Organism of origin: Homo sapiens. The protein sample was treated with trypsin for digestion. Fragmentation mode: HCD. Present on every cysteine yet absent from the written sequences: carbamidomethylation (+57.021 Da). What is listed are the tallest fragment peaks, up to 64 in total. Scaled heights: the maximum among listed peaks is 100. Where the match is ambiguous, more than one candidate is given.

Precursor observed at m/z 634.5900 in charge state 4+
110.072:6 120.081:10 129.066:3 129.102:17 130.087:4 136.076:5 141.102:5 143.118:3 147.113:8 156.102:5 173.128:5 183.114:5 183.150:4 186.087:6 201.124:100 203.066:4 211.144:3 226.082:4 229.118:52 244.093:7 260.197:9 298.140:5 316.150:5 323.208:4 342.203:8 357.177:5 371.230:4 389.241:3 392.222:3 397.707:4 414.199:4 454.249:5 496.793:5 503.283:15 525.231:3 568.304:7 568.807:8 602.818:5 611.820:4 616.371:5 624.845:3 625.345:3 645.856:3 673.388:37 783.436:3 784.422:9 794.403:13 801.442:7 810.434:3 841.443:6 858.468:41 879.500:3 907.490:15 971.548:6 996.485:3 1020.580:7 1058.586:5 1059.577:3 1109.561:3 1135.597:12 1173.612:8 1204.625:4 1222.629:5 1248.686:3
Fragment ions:
y1+ 147.113
y2+ 260.197
y3+ 389.241
y4+ 503.283
y5+ 616.371
y6+ 673.388
y7+ 801.442
y8+ 858.468
y9+ 971.548
y10+ 1058.586
y11+ 1173.612
b2+ 229.118
b3+ 342.203
b9+ 1020.580
b10+ 1135.597
b10++ 568.304
b11+ 1248.686
b11++ 624.845
y1-H2O+ 129.102
y1-NH3+ 130.087
y3-H2O+ 371.230
y7-H2O+ 783.436
y7-NH3+ 784.422
y7-H2O++ 392.222
y8-NH3+ 841.443
a2+ 201.124
int. LP-CO 183.150
int. GQ 186.087
int. DS 203.066
int. LP 211.144
int. QD 244.093
int. LDS-H2O 298.140
int. LDS 316.150
int. PPK 323.208
int. LQD 357.177
int. GINE 414.199
b10++ isotope 568.807
b11++ isotope 625.345
Plausible peptides:
#1 DILPPKLQDDILDSLGQGINELK as its M+1 isotope (prob. 0.90)
Chemical formula: C112H188N28O38
Matched intensity: 77%
Bond coverage: 16 of 22
Source protein: DENN domain-containing protein 2D (DENND2D, Q9H6A0)
Neutral mass: 2534.331 Da (M+1 peak)
Residues whose order the peaks leave open: D1-I2, P4-D9